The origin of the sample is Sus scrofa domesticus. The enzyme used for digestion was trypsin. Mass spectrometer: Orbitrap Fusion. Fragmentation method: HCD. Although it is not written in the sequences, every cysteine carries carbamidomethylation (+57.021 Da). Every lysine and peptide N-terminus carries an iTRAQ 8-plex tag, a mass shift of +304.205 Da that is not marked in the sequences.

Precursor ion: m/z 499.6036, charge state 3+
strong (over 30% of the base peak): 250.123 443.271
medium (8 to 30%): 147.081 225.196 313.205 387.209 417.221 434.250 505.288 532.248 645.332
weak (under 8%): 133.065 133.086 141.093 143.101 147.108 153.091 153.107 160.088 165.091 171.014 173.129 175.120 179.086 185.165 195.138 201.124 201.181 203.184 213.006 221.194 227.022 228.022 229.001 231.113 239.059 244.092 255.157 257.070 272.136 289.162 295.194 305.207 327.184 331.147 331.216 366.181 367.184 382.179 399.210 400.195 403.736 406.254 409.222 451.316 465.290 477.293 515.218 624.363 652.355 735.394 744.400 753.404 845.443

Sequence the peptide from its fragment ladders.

The precursor at m/z 499.6036 with charge 3+ has a neutral mass of 1495.789 Da.

The y series is read from the C-terminus and starts from water plus a proton (19.018):
y1 175.120: +156.102 = R
y2 289.162: +114.042 = N
y3 417.221: +128.059 = Q
y4 532.248: +115.027 = D
y5 645.332: +113.084 = L/I
y6 744.400: +99.068 = V
y7 845.443: +101.043 = T
End of the y ladder to MH+: 651.35 = an unassigned stretch

With a proton (1.007) as the starting point, the b ladder from the N-terminus reads:
b1 434.250: +433.243 = E with the terminal +304.21
b2 505.288: +71.038 = A
b3 652.355: +147.067 = F
b4 753.404: +101.049 = T

Match = EAFTVIDQNR, mass (calc.) = 1495.794 Da. The steps do not tell L from I, so the letters chosen there are not shown by the ladders.

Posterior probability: 0.99
Fragment ions:
mz,ion
175.12,y1
272.14,y2-NH3
289.16,y2
399.21,y3-H2O
400.20,y3-NH3
406.25,a1
417.22,y3
434.25,b1
477.29,a2
505.29,b2
515.22,y4-NH3
532.25,y4
624.36,a3
645.33,y5
652.36,b3
735.39,b4-H2O
744.40,y6
753.40,b4
845.44,y7